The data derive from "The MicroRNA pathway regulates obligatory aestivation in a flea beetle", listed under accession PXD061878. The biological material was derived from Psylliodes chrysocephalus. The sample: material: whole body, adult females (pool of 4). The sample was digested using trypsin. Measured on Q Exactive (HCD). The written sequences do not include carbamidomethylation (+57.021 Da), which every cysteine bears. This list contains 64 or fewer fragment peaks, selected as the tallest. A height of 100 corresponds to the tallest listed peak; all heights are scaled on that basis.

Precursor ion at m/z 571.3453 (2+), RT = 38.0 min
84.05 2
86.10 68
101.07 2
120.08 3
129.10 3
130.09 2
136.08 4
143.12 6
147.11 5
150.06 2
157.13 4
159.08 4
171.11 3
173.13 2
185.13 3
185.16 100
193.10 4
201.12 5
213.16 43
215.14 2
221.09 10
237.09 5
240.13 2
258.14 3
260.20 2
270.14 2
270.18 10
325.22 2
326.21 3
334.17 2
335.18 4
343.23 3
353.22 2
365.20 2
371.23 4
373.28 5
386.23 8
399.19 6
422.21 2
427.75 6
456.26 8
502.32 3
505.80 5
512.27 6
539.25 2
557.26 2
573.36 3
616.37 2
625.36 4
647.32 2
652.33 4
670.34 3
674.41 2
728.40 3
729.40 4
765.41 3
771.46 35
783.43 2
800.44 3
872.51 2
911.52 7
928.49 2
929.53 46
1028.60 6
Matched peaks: y1 +K at 147.11; y2 +L at 260.20; y3 +L at 373.28; y4 +E at 502.32; y5 +A at 573.36; y6 +T at 674.41; y7 +P at 771.46; y7^2+ at 386.23; y8 +T at 872.51; y9 +G at 929.53; y10 +V at 1028.60; b2 +IV at 213.16; b3 +G at 270.18; b4 +T at 371.23; y1-H2O at 129.10; y1-NH3 at 130.09; y8-H2O^2+ at 427.75; y9-H2O at 911.52; y9-H2O^2+ at 456.26; y10-H2O^2+ at 505.80; b4-H2O at 353.22; a2 at 185.16; a4 at 343.23; internal GT at 159.08; internal VGT-H2O at 240.13; internal VGT at 258.14; internal PTA at 270.14; internal PTAE at 399.19; internal PTAEL at 512.27; internal PTAELL at 625.36; immonium E-H2O at 84.05; immonium L/I at 86.10
Shortlist:
1) IVGTPTAELLK - almost certain, 99%
PTMs: none
Elemental formula: C52H92N12O16
Theoretical neutral mass: 1140.6754 Da
Species: Psylliodes chrysocephalus
Residues whose order the peaks leave open: none